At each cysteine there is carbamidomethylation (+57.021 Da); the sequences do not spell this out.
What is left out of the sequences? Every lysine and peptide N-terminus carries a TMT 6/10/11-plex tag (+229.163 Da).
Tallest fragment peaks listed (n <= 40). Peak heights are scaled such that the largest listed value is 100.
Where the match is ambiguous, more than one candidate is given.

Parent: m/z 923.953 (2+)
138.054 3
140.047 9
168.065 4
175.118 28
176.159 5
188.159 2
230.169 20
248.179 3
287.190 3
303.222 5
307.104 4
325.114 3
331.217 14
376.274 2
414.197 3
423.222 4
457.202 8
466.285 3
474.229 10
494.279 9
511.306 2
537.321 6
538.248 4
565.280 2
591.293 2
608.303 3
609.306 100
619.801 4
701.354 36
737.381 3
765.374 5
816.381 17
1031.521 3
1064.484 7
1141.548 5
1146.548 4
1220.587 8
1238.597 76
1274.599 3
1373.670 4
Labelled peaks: y1 = 175.118, whole tag = 230.169, a1 = 303.222, b1 = 331.217, internal DPPL = 423.222, y4-NH3 = 457.202, a2 = 466.285, y4 = 474.229, b2 = 494.279, internal PPLDD = 538.248, b3-H2O = 591.293, b3 = 609.306, y12^2 = 619.801, y7 = 701.354, y8 = 816.381, b7 = 1031.521, y11 = 1141.548, b8 = 1146.548, y12-H2O = 1220.587, y12 = 1238.597, b10 = 1274.599, b11 = 1373.670
Proposed peptides: {"TYDPPLDDGAVPSDR": "99%"}
PTMs: only the fixed ones; Formula: C77[13C]4H124N19[15N]O29; Calculated monoisotopic mass: 1845.8948 Da; Explained intensity: 84%; Bonds covered: 9 of 14; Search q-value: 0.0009; Termini: one end was not made by the enzyme

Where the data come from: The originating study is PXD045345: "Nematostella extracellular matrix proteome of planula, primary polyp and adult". The sample is from Nematostella vectensis. Experimental condition: material: decellularized mesoglea (extracellular matrix). Digest: trypsin. Instrument used: Q Exactive.